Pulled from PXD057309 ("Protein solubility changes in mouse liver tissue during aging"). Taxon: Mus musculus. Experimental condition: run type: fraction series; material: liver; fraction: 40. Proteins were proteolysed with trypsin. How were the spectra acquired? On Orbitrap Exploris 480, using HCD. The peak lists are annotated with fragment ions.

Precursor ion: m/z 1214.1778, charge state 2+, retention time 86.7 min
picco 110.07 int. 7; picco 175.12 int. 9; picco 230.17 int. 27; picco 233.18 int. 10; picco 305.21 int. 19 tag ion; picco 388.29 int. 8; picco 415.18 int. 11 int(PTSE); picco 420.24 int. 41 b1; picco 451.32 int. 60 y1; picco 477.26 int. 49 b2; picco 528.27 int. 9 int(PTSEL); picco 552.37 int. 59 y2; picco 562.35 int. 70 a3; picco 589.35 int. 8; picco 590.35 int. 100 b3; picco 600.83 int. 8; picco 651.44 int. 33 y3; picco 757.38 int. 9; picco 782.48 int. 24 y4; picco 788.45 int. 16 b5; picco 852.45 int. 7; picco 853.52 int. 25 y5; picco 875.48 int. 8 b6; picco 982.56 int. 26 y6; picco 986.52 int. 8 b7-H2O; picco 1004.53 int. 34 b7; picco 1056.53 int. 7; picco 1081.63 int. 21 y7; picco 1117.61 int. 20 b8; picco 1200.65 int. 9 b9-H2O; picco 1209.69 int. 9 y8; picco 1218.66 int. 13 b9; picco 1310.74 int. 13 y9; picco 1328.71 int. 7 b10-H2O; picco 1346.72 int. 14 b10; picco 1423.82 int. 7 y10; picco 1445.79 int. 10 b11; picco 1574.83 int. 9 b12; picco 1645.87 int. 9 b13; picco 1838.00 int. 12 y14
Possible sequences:
  [+304.2071]-DGLPTSELTQVEAMVTK[+304.2071], firm, 99%
Mods: a TMTpro tag on the N-terminus and a TMTpro tag on K17
Bonds covered: 15 of 16
Species: Mus musculus
Order taken from the database: P4-T5